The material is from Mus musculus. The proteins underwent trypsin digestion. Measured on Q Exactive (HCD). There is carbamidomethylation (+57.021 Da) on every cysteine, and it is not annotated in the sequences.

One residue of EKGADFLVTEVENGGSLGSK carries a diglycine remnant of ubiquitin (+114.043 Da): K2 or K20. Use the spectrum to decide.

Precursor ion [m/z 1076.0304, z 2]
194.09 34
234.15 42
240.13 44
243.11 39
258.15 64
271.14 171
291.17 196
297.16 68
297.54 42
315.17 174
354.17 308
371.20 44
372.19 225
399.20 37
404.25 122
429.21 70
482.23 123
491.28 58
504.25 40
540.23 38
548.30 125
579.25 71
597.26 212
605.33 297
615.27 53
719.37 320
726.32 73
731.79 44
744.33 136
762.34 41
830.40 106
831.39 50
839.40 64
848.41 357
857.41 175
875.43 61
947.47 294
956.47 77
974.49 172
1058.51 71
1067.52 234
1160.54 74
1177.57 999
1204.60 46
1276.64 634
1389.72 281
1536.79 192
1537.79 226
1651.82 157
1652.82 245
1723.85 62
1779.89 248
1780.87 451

The site is K2, and the peptide is written EK(gg)GADFLVTEVENGGSLGSK. ion(s): y9 at 848.41, y12 at 1177.57 and y13 at 1276.64 | fits: K2 | does not fit: K20.

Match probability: 99%
Labelled peaks: y2 (234.15), int. GSL-H2O (240.13), int. GSL (258.15), y3 (291.17), int. GGSL (315.17), b2-H2O (354.17), int. K(gg)GA (371.20), b2 (372.19), y4 (404.25), b3 (429.21), b4-H2O (482.23), y5 (491.28), y6 (548.30), b5-H2O (597.26), y7 (605.33), b5 (615.27), y8 (719.37), b6-H2O (744.33), b6 (762.34), y9-H2O (830.40), y9-NH3 (831.39), y9 (848.41), b7-H2O (857.41), b7 (875.43), y10 (947.47), b8-H2O (956.47), b8 (974.49), b9-NH3 (1058.51), p-NH3^2 (1067.52), y12-NH3 (1160.54), y12 (1177.57), b10 (1204.60), y13 (1276.64), y14 (1389.72), y15 (1536.79), y15 M+1 (1537.79), y16 (1651.82), y16 M+1 (1652.82), y18 (1779.89)